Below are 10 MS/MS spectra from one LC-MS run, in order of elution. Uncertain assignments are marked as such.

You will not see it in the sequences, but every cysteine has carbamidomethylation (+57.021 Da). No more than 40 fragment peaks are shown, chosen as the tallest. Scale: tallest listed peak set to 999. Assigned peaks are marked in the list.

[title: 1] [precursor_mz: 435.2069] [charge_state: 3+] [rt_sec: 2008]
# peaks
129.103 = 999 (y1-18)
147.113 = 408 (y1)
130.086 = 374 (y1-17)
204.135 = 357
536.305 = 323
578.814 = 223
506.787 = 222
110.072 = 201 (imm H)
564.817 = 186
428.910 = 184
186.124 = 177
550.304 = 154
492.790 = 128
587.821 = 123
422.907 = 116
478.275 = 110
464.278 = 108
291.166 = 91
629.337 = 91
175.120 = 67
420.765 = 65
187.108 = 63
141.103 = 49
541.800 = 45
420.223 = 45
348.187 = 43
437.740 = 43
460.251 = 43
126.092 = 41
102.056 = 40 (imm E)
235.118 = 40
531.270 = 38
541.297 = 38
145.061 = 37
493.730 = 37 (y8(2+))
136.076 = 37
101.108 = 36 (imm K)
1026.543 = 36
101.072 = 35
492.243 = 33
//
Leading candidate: LGM(ox)HEDSTNRK
Assignment confidence: 0.60
Measured neutral mass: 1302.599 Da

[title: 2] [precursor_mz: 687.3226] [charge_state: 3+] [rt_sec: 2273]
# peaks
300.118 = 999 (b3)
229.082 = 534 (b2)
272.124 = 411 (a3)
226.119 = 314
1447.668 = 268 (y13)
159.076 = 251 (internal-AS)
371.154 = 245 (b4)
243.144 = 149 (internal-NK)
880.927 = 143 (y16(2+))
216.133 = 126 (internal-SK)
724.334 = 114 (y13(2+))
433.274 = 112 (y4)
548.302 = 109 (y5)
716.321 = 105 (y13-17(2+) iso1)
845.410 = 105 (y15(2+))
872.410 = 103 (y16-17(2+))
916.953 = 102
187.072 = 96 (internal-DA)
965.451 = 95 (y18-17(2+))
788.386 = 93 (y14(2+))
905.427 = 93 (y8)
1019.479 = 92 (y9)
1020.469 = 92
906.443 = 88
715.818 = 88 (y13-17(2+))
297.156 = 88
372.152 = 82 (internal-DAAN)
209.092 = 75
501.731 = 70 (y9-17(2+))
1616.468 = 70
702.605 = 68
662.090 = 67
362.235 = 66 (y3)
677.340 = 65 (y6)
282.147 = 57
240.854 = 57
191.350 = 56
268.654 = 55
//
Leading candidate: (ac)-ADAANKPTTENNNEDASKK
Assignment confidence: 0.99
Elemental formula: C82H134N26O36
Precursor mass error: +0.3 ppm
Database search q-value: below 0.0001
Measured neutral mass: 2058.946 Da

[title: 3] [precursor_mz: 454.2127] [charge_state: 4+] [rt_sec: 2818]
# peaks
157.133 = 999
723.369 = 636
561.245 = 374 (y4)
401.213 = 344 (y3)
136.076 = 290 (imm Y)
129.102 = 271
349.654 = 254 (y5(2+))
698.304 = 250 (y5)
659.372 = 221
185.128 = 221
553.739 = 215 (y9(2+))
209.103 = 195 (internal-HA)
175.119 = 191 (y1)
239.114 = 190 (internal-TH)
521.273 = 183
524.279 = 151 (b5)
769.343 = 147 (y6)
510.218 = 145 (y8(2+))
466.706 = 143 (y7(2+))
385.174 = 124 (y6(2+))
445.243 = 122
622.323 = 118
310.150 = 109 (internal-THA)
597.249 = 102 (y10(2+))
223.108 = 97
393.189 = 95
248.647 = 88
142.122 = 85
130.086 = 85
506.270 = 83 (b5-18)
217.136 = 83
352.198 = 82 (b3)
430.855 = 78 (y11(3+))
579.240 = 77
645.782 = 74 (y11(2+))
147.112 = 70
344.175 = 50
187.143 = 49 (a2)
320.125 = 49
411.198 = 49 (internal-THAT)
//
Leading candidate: ITHATPSSSYAHCPER
Assignment confidence: 0.99
Elemental formula: C76H116N24O26S
Precursor mass error: +0.2 ppm
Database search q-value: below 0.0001
Measured neutral mass: 1812.822 Da

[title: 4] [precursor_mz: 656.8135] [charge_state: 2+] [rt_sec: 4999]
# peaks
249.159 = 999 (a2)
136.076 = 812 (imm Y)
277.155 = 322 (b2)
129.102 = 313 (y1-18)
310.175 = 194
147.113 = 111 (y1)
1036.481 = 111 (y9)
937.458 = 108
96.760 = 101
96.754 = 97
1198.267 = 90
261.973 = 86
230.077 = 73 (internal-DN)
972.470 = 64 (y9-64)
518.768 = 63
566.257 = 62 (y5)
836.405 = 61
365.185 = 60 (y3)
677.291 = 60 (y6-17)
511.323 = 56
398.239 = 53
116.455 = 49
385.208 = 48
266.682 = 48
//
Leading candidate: YIDNLQSNM(ox)AK
Assignment confidence: 0.90
Elemental formula: C55H89N15O20S
Precursor mass error: -0.3 ppm
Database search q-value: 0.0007
Measured neutral mass: 1311.612 Da

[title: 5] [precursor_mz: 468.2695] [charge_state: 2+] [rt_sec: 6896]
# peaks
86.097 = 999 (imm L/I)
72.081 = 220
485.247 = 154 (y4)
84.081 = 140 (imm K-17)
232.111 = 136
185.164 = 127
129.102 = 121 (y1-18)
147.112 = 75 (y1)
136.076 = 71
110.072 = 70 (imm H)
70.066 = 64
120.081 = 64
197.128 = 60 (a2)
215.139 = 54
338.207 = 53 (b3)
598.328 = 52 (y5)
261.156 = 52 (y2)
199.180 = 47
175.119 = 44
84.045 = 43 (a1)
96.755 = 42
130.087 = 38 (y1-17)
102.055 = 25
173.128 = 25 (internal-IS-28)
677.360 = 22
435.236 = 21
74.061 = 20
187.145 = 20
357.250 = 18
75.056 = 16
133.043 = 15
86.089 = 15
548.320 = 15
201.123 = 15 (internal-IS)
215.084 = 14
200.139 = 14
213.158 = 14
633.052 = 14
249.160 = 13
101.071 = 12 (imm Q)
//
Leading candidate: (pyro)-QLLISHNK
Assignment confidence: 0.95
Elemental formula: C42H70N12O12
Precursor mass error: +0.9 ppm
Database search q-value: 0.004
Measured neutral mass: 934.524 Da

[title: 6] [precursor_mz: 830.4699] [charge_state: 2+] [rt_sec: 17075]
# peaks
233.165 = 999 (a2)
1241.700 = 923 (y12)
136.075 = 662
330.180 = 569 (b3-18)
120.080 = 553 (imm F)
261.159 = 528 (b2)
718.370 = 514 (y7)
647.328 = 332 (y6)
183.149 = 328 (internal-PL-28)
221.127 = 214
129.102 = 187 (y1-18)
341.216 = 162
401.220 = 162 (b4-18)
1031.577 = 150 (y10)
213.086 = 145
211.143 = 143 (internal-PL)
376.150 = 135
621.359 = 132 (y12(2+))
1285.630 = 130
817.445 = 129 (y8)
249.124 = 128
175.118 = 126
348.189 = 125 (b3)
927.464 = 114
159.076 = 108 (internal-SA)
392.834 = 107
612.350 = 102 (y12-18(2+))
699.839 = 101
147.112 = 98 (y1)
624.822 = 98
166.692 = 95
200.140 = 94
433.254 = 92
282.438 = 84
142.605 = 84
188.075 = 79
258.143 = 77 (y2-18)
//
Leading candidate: LFSAPLTLVASGNIEK
Assignment confidence: 0.99
Elemental formula: C76H126N18O23
Precursor mass error: +0.6 ppm
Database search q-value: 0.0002
Measured neutral mass: 1658.925 Da

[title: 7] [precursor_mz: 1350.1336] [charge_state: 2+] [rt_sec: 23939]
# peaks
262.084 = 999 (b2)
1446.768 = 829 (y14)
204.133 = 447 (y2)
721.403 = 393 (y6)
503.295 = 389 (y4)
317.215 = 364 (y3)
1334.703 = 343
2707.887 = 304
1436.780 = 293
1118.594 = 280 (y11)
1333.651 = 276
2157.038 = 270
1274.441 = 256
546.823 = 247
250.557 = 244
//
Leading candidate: NM(ox)LNNDDCFILNTGPSGVFAWIGK
Assignment confidence: 0.90
Elemental formula: C119H179N31O37S2
Precursor mass error: +0.3 ppm
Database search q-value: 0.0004
Measured neutral mass: 2698.253 Da

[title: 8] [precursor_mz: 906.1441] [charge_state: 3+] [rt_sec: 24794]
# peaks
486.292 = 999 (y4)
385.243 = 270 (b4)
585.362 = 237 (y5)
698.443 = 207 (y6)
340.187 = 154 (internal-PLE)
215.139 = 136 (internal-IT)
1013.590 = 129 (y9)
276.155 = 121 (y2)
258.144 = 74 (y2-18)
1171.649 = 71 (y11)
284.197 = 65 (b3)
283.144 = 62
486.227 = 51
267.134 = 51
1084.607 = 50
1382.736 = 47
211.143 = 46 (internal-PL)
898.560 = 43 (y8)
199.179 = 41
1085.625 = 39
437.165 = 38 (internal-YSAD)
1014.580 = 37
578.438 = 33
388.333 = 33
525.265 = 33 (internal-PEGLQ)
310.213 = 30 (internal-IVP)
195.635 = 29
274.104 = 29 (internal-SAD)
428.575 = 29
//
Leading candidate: GLITPEGLQYYFYSADSLIVPLEK
Assignment confidence: 0.90
Elemental formula: C129H194N26O38
Precursor mass error: +2.1 ppm
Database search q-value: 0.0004
Measured neutral mass: 2715.410 Da

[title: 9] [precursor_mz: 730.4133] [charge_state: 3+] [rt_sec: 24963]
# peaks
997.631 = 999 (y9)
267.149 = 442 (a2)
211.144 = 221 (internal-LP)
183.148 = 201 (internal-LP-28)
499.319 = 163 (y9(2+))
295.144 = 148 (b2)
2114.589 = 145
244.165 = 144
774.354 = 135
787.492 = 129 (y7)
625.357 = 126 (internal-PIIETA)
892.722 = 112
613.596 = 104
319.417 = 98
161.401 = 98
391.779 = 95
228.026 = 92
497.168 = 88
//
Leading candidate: FFIGDGNSAGILPIIETAILK
Assignment confidence: 0.60
Measured neutral mass: 2188.218 Da

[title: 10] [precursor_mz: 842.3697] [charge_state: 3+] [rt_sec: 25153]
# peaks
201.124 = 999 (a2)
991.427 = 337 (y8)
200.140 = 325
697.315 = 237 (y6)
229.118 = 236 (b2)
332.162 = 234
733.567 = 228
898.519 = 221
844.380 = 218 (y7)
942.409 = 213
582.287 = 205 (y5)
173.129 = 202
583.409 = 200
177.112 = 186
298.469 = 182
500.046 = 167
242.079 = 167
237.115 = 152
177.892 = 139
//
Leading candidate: DLSTWLDDVMDGSVM(ox)FDSFNSK
Assignment confidence: 0.50
Competing matches: DLSTWLDDVM(ox)DGSVMFDSFNSK (0.10)
Too few site-determining ions to place the modification firmly.
Measured neutral mass: 2524.087 Da

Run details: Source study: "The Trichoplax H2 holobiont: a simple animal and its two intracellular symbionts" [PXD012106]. The sample derives from Trichoplax sp. H2. Experimental condition: material: whole animals. Digestion protease: trypsin. For these measurements the instrument was Q Exactive and fragmentation was done by HCD.